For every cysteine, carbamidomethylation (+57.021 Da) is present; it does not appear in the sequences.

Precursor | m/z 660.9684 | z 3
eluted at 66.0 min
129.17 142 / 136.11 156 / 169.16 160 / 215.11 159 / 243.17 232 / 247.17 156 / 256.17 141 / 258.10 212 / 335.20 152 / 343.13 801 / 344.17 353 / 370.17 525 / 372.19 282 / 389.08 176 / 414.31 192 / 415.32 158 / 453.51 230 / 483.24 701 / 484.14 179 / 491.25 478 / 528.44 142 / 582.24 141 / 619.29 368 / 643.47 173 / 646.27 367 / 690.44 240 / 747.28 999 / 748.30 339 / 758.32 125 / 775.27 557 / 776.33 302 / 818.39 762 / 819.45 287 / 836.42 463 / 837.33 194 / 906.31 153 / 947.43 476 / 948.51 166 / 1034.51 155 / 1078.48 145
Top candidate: [+26.0157]-TQNIYEMQEAGAQGVCR
Posterior probability: 90%
Mass error: +0.2 ppm | Intensity explained: 64% | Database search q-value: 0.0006 | Precursor neutral mass: 1979.883 Da
Labelled peaks: 136.11 (imm(Y)); 256.17 (b2); 335.20 (y2); 370.17 (b3); 483.24 (b4); 484.14 (b4 M+1); 491.25 (y4); 582.24 (b9(2+)); 619.29 (y5); 646.27 (b5 or b11(2+)); 690.44 (y6); 747.28 (y7); 748.30 (y7 M+1); 758.32 (b6-17); 775.27 (b6); 776.33 (b6 M+1); 818.39 (y8); 819.45 (y8 M+1); 906.31 (b7); 947.43 (y9); 948.51 (y9 M+1); 1034.51 (b8)

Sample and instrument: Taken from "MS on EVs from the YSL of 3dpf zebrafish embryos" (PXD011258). The sample comes from Danio rerio. Embryos dissociated with collagenase I; exosomes isolated from supernatant by ultracentrifugation; GFP-trap enrichment; nanoLC C18 100 min gradient on Orbitrap Fusion, HCD with ion trap MS2. Sample details: material: extracellular vesicles. Proteins were digested with trypsin. These are HCD spectra acquired on LTQ Orbitrap. Expect fragment mass errors of up to 0.5 m/z.